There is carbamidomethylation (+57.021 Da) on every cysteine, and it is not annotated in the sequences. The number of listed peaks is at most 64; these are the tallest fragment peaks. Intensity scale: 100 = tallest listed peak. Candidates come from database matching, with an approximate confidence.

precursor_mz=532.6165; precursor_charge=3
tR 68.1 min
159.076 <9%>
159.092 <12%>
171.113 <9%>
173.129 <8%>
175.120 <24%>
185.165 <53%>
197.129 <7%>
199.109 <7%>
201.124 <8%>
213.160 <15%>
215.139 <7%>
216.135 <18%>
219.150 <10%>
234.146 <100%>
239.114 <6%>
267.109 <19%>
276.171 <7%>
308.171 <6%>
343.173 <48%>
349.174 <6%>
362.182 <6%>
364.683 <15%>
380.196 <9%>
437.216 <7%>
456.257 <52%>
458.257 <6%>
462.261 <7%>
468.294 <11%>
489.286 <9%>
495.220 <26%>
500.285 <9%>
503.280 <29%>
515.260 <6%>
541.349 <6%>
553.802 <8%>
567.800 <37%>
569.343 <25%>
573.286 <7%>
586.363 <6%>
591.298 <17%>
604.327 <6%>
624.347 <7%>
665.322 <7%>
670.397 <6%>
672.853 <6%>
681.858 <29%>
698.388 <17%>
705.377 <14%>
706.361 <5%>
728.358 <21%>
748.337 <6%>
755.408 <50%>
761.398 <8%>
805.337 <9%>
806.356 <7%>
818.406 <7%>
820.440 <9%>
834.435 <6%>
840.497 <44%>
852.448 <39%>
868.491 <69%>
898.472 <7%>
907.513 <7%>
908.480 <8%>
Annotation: 234.146 (y2+), 349.174 (y3+), 462.261 (y4+), 591.298 (y5+), 728.358 (y6+), 364.683 (y6++), 898.472 (y8+), 343.173 (b3+), 456.257 (b4+), 569.343 (b5+), 698.388 (b6+), 755.408 (b7+), 868.491 (b8+), 503.280 (b9++), 567.800 (b10++), 624.347 (b11++), 681.858 (b12++), 216.135 (y2-H2O+), 573.286 (y5-H2O+), 276.171 (b5-H2O++), 672.853 (b12-H2O++), 541.349 (a5+), 840.497 (a8+), 171.113 (GL internal), 239.114 (HE-CO internal), 267.109 (HE internal), 308.171 (GLH internal), 362.182 (LHE-H2O internal), 380.196 (LHE internal), 437.216 (EGLH internal), 495.220 (HELD internal)
Leading candidate: RADIIEGLHELDSK
Conf.: 99%
Elemental formula: C68H114N20O24
Calculated mass: 1594.8315 Da
Intensity explained: 67%
From protein: glutamine--fructose-6-phosphate transaminase (isomerizing) (101743496, A0A8R2ALC1)
Position in protein: 496-509

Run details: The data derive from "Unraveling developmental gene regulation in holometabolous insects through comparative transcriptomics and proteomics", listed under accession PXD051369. Sample organism: Bombyx mori. Conditions of this sample: material: whole animal; time: pupa, day 3 post-pupation; stage: pupa. enzyme=trypsin. MS instrument: Orbitrap Exploris 480 | fragmentation: HCD.